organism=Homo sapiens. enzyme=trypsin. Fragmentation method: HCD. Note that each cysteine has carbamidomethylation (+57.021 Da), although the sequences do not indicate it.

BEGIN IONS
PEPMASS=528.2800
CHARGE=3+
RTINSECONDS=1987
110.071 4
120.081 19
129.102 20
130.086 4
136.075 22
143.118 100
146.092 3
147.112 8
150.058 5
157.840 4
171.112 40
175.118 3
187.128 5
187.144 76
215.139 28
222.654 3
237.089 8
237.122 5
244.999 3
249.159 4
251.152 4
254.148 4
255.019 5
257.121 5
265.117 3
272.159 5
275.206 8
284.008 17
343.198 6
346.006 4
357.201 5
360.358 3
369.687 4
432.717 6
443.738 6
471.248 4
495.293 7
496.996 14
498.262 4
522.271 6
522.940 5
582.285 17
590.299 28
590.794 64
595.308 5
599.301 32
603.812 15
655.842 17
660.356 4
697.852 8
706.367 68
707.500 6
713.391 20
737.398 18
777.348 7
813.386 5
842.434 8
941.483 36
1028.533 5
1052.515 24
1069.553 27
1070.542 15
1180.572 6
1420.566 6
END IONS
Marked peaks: {"147.112": "y1 +K", "275.206": "y2 +K", "495.293": "y4 +GY", "737.398": "y6 +NQ", "941.483": "y8 +GF", "471.248": "y8²⁺", "1069.553": "y9 +Q", "599.301": "y10²⁺ +Q", "655.842": "y11²⁺ +L", "706.367": "y12²⁺ +T", "171.112": "b2 +AV", "272.159": "b3 +T", "129.102": "y1-H2O", "130.086": "y1-NH3", "1052.515": "y9-NH3", "1180.572": "y10-NH3", "590.794": "y10-NH3²⁺", "697.852": "y12-NH3²⁺", "254.148": "b3-H2O", "1070.542": "b10-NH3", "143.118": "a2", "522.271": "precursor-NH3³⁺", "187.144": "int(TL-CO)", "215.139": "int(TL)", "343.198": "int(TLQ)", "120.081": "Imm-F", "136.075": "Imm-Y"}
Putative IDs:
* AVTLQQGFNQGYKK picked at isotope +1: strong
PTMs: none; Matched intensity: 72%; Source protein: Protein YAE1 homolog (YAE1, Q9NRH1); Precursor neutral mass: 1581.818 Da (M+1 peak); Order taken from the database: A1-V2, G7-F8, N9-Q10, G11-Y12